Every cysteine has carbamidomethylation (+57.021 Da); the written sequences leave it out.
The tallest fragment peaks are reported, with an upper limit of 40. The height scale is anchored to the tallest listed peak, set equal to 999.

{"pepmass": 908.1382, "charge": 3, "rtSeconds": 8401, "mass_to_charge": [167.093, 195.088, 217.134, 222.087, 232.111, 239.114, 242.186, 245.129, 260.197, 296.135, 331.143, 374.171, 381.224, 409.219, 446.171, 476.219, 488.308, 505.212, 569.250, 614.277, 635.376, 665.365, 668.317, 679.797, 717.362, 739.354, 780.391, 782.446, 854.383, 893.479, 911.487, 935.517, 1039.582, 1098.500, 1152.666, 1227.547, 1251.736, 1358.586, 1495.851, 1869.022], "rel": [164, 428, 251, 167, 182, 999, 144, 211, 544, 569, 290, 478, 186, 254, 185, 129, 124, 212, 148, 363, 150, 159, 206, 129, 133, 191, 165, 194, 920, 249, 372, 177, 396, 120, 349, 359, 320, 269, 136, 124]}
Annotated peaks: 260.197 (y2), 488.308 (y4), 635.376 (y5), 782.446 (y6), 911.487 (y7), 1039.582 (y8), 1152.666 (y9), 1251.736 (y10), 1495.851 (y12), 1869.022 (y15), 239.114 (b2), 296.135 (b3), 409.219 (b4), 569.250 (b5), 668.317 (b6), 739.354 (b7), 854.383 (b8), 476.219 (b9²⁺), 1098.500 (b10), 1227.547 (b11), 614.277 (b11²⁺), 1358.586 (b12), 679.797 (b12²⁺), 242.186 (y2-H2O), 893.479 (y7-H2O), 381.224 (a4), 167.093 (HG-CO internal), 195.088 (HG internal), 217.134 (PF-CO internal), 245.129 (PF internal), 331.143 (GIC internal), 374.171 (PFE internal), 446.171 (CVAD internal), 505.212 (PFEM internal), 717.362 (PFEMIV internal)
ID: THGICVADPFEMIVLKEFFIDLK (99%)
Formula: C127H196N28O34S2; Calculated mass: 2721.3910 Da; Cleavages seen: 19 of 22; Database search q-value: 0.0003; Residues the ladder does not order: T1-H2, I20-D21, L22-K23

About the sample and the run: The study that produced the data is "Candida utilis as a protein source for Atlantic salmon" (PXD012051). The sample was sourced from Salmo salar. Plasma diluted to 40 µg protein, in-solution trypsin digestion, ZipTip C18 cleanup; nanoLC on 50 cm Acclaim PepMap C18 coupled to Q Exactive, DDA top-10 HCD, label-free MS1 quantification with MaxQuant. Experimental condition: material: blood plasma. The sample was digested using trypsin. The instrument in this experiment was Q Exactive.